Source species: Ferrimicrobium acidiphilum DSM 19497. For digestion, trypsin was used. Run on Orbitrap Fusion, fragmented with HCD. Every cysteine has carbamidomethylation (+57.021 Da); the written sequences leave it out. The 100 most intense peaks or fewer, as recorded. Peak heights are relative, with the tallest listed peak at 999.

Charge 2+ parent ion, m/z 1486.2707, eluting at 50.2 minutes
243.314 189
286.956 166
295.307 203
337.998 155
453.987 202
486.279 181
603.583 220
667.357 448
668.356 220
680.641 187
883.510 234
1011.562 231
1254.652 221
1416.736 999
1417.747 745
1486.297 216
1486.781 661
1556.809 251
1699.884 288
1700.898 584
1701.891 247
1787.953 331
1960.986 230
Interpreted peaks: 667.36 = y5 | 1416.74 = y11 | 1699.88 = y14 | 1960.99 = y17 | 486.28 = b5 | 883.51 = b10 | 1011.56 = b11 | 1254.65 = b14-H2O | 668.36 = y5 13C | 1417.75 = y11 13C | 1700.90 = y14 13C | 1701.89 = y14 13C2
Peptide matches:
1. GAPLFGLGAVQSSSPSVPFYQLTPTFFR	60%